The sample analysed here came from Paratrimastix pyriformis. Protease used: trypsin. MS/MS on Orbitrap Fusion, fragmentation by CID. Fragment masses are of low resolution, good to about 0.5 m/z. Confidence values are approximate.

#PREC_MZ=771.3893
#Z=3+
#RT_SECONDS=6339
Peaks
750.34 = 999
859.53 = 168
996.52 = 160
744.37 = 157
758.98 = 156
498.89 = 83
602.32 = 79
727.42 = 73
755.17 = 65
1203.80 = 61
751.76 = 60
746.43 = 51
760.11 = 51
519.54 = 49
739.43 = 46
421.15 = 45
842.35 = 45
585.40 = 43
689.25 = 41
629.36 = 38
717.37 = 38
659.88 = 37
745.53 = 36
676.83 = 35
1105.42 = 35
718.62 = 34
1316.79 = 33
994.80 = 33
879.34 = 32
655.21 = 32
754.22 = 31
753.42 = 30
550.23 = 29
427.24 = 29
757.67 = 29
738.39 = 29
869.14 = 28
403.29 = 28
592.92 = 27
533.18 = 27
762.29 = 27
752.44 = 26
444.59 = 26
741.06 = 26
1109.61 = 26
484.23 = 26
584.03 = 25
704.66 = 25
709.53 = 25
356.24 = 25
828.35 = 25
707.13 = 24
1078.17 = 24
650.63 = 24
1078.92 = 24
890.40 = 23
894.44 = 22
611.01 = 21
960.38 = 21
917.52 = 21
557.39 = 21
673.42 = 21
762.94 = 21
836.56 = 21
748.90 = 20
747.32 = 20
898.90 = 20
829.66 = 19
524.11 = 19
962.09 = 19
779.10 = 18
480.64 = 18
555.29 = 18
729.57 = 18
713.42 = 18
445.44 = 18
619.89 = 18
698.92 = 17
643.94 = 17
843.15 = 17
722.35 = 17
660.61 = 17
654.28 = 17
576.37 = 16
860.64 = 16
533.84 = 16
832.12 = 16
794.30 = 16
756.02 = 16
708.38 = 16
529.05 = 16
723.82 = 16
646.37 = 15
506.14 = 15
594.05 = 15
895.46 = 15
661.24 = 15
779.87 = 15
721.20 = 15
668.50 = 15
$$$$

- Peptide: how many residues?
  It has 18 residues.

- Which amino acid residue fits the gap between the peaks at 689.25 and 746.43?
  Subtraction gives 57.18, which matches the residue mass of glycine (G) (57.02).

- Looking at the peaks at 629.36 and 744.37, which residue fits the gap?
  A gap of 115.01 fits aspartate (D), residue mass 115.03.

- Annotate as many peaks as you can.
  403.29 -> y3 +NNR; 629.36 -> y5 +LL; 744.37 -> y6 +D; 996.52 -> y8 +HD; 498.89 -> y8^2+; 1109.61 -> y9 +I; 676.83 -> y11^2+ +NE; 869.14 -> y15^2+; 689.25 -> b4; 746.43 -> b5 +G; 1316.79 -> b10; 859.53 -> y7 or b6; 745.53 -> y6 13C; 747.32 -> b5 13C

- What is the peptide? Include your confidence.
  [TMT6plex]-C[Carbamidomethyl]GELGLTNEIHDDLLNNR, secure, 99%